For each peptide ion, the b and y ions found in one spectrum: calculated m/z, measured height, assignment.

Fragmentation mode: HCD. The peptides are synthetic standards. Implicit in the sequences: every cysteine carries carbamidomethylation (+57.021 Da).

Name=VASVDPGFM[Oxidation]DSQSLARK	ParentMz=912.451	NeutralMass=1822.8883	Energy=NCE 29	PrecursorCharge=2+
mass, rel_int, assignment
171.113, 4, b2
258.145, 9, b3
303.214, 2, y2
374.251, 4, y3
472.240, 11, b5
526.264, 2, y9++
574.367, 3, y5
599.798, 2, y10++
628.309, 2, y11++
676.835, 100, y12++
734.348, 11, y13++
773.383, 2, b8
783.883, 3, y14++
789.458, 8, y7
827.399, 6, y15++
862.917, 3, y16++
904.485, 4, y8
1051.520, 5, y9
1198.589, 2, y10
1255.610, 5, y11
1352.663, 37, y12
1467.690, 9, y13

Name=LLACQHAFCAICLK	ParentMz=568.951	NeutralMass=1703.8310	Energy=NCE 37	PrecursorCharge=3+
mass, rel_int, assignment
147.113, 46, y1
227.175, 55, b2
260.197, 48, y2
362.184, 5, b6++
420.228, 100, y3
533.312, 27, y4
560.276, 33, y9++
604.349, 26, y5
704.320, 20, y11++
739.839, 35, y12++
764.379, 39, y6
796.381, 8, y13++
911.448, 65, y7
982.485, 72, y8
1119.544, 38, y9
1172.534, 11, b10

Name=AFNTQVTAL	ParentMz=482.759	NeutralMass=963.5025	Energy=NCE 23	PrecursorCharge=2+
mass, rel_int, assignment
132.102, 100, y1
203.139, 85, y2
219.113, 26, b2
304.187, 26, y3
333.156, 8, b3
403.255, 17, y4
434.203, 8, b4
531.314, 4, y5
562.262, 28, b5
661.330, 24, b6
762.378, 26, b7
833.415, 25, b8

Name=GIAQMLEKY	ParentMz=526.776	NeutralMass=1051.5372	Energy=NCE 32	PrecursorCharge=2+
mass, rel_int, assignment
171.113, 68, b2
182.081, 23, y1
242.150, 16, b3
310.176, 57, y2
370.208, 4, b4
406.205, 2, y6++
439.219, 26, y3
501.249, 7, b5
552.303, 31, y4
614.333, 4, b6
683.343, 58, y5
743.376, 3, b7
811.402, 21, y6
882.439, 100, y7

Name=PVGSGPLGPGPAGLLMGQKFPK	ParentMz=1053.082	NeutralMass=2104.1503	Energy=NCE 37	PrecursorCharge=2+
mass, rel_int, assignment
147.113, 17, y1
197.128, 34, b2
244.166, 100, y2
254.150, 33, b3
341.182, 15, b4
391.234, 45, y3
398.203, 14, b5
519.329, 10, y4
665.362, 13, b8
704.409, 22, y6
720.905, 10, y14++
835.449, 15, y7
948.534, 12, y8
1044.547, 29, b13
1118.639, 13, y10
1157.631, 14, b14
1286.729, 19, y12
1343.750, 13, y13
1440.803, 29, y14
1497.825, 24, y15

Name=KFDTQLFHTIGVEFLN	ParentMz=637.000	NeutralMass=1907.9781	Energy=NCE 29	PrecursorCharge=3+
mass, rel_int, assignment
133.061, 92, y1
246.145, 17, y2
276.171, 2, b2
391.198, 3, b3
393.213, 2, y3
509.261, 3, b8++
559.785, 7, b9++
616.327, 7, b10++
620.304, 1, b5
644.838, 21, b11++
645.348, 15, y11++
694.372, 25, b12++
733.388, 3, b6
758.893, 100, b13++
759.901, 34, y13++
832.428, 59, b14++
880.456, 8, b7
888.970, 11, b15++
1017.515, 2, b8
1118.563, 2, b9
1231.647, 2, b10

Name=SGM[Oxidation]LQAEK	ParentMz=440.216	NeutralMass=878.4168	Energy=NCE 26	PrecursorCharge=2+
mass, rel_int, assignment
145.061, 26, b2
147.113, 36, y1
276.155, 14, y2
292.096, 36, b3
347.193, 49, y3
368.189, 30, y6++
396.700, 15, y7++
405.180, 7, b4
475.251, 38, y4
533.239, 5, b5
588.335, 100, y5
604.276, 3, b6
733.319, 3, b7
735.371, 41, y6
792.392, 23, y7

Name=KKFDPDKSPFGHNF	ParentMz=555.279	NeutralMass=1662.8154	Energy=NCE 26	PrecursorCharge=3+
mass, rel_int, assignment
129.102, 36, b2++
166.086, 16, y1
257.197, 7, b2
280.129, 16, y2
359.669, 34, y6++
366.190, 2, b6++
403.185, 20, y7++
404.266, 3, b3
417.188, 2, y3
430.237, 23, b7++
467.233, 11, y8++
473.753, 44, b8++
519.293, 70, b4
522.280, 3, b9++
524.746, 1, y9++
573.272, 100, y10++
595.814, 3, b10++
621.278, 6, y5
624.325, 1, b11++
630.786, 4, y11++
692.854, 20, b12++
704.320, 17, y12++
718.331, 45, y6
731.372, 13, b6
749.875, 4, b13++
768.367, 24, y13++
805.363, 18, y7
859.467, 12, b7
933.458, 2, y8
946.499, 5, b8
1145.537, 1, y10

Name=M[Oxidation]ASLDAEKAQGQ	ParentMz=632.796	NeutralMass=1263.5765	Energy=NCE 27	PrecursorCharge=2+
mass, rel_int, assignment
147.076, 10, y1
204.098, 18, y2
219.080, 100, b2
306.112, 28, b3
332.156, 6, y3
403.194, 4, y4
419.196, 6, b4
467.221, 3, b9++
523.759, 1, y10++
534.223, 19, b5
559.761, 6, b11++
605.260, 6, b6
660.331, 21, y6
731.368, 35, y7
734.303, 10, b7
846.395, 72, y8
862.398, 5, b8
933.435, 13, b9
959.479, 41, y9
1046.511, 66, y10
1061.493, 21, b10
1117.548, 10, y11
1118.515, 10, b11

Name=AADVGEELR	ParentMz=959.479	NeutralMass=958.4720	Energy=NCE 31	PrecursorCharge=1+
mass, rel_int, assignment
143.081, 2, b2
175.119, 41, y1
258.108, 7, b3
288.203, 23, y2
357.177, 5, b4
414.198, 3, b5
417.246, 10, y3
603.310, 6, y5
672.284, 5, b7
702.378, 100, y6
785.368, 3, b8
817.405, 7, y7

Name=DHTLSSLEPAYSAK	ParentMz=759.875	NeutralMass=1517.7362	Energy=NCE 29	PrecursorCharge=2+
mass, rel_int, assignment
147.113, 26, y1
218.150, 9, y2
253.093, 100, b2
305.182, 16, y3
354.141, 38, b3
467.225, 13, b4
468.245, 12, y4
554.257, 4, b5
636.335, 47, y6
702.362, 5, y13++
754.373, 9, b7
765.378, 10, y7
878.462, 8, y8
883.416, 14, b8
965.494, 18, y9
1052.526, 56, y10
1165.610, 39, y11
1266.658, 29, y12

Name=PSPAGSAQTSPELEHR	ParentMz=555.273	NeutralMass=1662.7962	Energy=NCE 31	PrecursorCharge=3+
mass, rel_int, assignment
175.119, 7, y1
185.092, 25, b2
312.178, 14, y2
353.182, 5, b4
390.704, 56, y6++
410.203, 1, b5
434.220, 11, y7++
441.220, 8, y3
484.743, 3, y8++
497.235, 9, b6
554.305, 15, y4
568.273, 6, b7
584.291, 3, y10++
656.318, 10, y12++
683.347, 13, y5
691.837, 9, y13++
696.331, 9, b8
740.363, 52, y14++
780.400, 100, y6
783.879, 11, y15++
797.379, 3, b9
867.432, 28, y7
884.411, 1, b10
968.480, 28, y8
1096.538, 5, y9
1167.575, 3, y10
1311.629, 1, y12

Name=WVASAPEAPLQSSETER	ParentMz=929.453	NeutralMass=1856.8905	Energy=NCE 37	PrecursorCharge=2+
mass, rel_int, assignment
175.119, 18, y1
286.155, 51, b2
304.162, 4, y2
357.192, 17, b3
405.209, 14, y3
444.224, 5, b4
515.261, 4, b5
523.759, 5, y9++
534.252, 3, y4
559.278, 2, y10++
621.284, 6, y5
672.326, 2, y12++
708.316, 17, y6
836.374, 11, y7
949.458, 5, y8
1046.511, 63, y9
1117.548, 33, y10
1246.591, 8, y11
1343.644, 100, y12
1414.681, 11, y13
1501.713, 11, y14
1554.743, 2, b15
1572.750, 17, y15